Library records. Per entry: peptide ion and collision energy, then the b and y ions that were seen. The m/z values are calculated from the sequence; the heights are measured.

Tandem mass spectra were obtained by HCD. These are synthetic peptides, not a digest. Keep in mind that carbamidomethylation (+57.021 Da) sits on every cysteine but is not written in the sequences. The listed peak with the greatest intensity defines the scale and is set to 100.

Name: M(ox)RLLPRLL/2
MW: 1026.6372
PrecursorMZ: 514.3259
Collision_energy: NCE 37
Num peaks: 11
132.102 17 y1
245.186 15 y2
304.144 4 b2
392.237 23 b6++
401.287 2 y3
440.808 28 y7++
448.779 5 b7++
498.340 100 y4
530.312 30 b4
611.424 55 y5
724.508 94 y6

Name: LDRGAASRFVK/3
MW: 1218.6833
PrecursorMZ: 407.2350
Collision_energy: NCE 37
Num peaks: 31
147.113 13 y1
193.113 1 b3++
197.128 1 y3++
221.624 1 b4++
229.118 2 b2
246.181 2 y2
257.143 1 b5++
275.179 1 y4++
292.661 1 b6++
318.695 1 y5++
336.177 1 b7++
354.214 1 y6++
385.219 5 b3
389.732 1 y7++
414.228 100 b8++
418.243 1 y8++
442.241 3 b4
487.762 17 b9++
496.293 5 y9++
513.278 7 b5
537.296 3 b10++
549.351 1 y4
553.807 9 y10++
584.315 5 b6
636.383 3 y5
671.347 4 b7
707.420 4 y6
778.457 1 y7
827.448 1 b8
835.478 3 y8
974.517 1 b9

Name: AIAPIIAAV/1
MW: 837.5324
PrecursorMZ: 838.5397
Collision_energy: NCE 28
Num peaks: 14
118.086 1 y1
185.128 7 b2
189.123 4 y2
256.166 16 b3
260.160 1 y3
353.218 32 b4
373.245 9 y4
466.302 100 b5
486.329 1 y5
579.386 35 b6
583.381 47 y6
650.424 26 b7
654.419 9 y7
721.461 10 b8

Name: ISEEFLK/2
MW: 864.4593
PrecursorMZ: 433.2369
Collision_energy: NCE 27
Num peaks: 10
147.113 4 y1
201.123 9 b2
260.197 5 y2
376.695 1 y6++
407.265 6 y3
459.209 1 b4
536.308 7 y4
606.277 3 b5
665.350 24 y5
752.383 100 y6

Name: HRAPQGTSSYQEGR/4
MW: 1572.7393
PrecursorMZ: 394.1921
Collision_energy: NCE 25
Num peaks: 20
175.119 9 y1
181.095 3 y3++
232.140 37 y2
245.124 3 y4++
294.167 4 b2
295.662 7 b5++
324.172 5 b6++
326.656 3 y5++
361.183 90 y3
365.204 3 b3
374.696 26 b7++
418.212 40 b8++
461.728 100 b9++
489.242 87 y4
543.260 16 b10++
590.316 6 b5
647.337 4 b6
652.305 6 y5
835.417 2 b8
922.449 5 b9

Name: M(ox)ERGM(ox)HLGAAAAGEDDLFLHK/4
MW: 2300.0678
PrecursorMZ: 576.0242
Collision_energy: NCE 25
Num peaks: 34
147.113 28 y1
272.666 4 y4++
284.172 25 y2
329.208 19 y5++
386.721 19 y6++
387.655 53 b6++
397.256 28 y3
410.190 5 b12+++
444.197 45 b7++
444.235 17 y7++
453.230 6 y13+++
472.707 9 b8++
508.226 18 b9++
509.932 6 y15+++
537.267 22 y9++
543.745 45 b10++
544.324 56 y4
572.785 41 y10++
579.263 100 b11++
608.304 15 y11++
614.782 71 b12++
643.292 78 b13++
657.408 21 y5
679.341 9 y13++
707.852 80 y14++
718.995 10 b20+++
764.394 13 y15++
765.327 18 b15++
772.435 22 y6
774.302 17 b6
822.841 42 b16++
879.383 14 b17++
887.462 35 y7
1073.526 17 y9

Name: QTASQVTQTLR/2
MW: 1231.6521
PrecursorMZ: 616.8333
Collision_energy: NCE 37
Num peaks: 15
175.119 29 y1
230.114 24 b2
288.203 9 y2
301.151 4 b3
309.682 1 y5++
388.183 6 b4
389.251 18 y3
517.309 19 y4
618.357 100 y5
716.357 1 b7
717.425 77 y6
845.484 36 y7
932.516 64 y8
1003.553 75 y9
1104.601 13 y10

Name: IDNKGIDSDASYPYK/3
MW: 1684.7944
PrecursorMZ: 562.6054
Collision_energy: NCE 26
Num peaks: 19
147.113 44 y1
229.118 24 b2
310.176 13 y2
364.684 8 y6++
378.698 13 b7++
407.229 71 y3
479.727 19 b9++
528.278 17 b5
570.292 30 y4
641.362 8 b6
657.324 45 y5
672.328 10 y12++
728.361 37 y6
729.349 40 y13++
786.862 100 y14++
843.388 17 y7
930.420 16 y8
1045.447 15 y9
1215.553 8 y11

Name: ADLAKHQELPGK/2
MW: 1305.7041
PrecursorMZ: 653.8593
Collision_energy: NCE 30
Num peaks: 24
147.113 13 y1
187.071 1 b2
204.134 11 y2
300.155 19 b3
301.187 100 y3
371.193 11 b4
404.719 2 y7++
414.271 12 y4
447.227 2 b8++
468.767 6 y8++
503.769 2 b9++
504.285 8 y9++
543.314 2 y5
552.296 2 b10++
560.827 24 y10++
580.807 2 b11++
618.341 14 y11++
636.346 10 b6
671.372 7 y6
764.405 3 b7
808.431 25 y7
893.448 11 b8
936.526 8 y8
1006.532 49 b9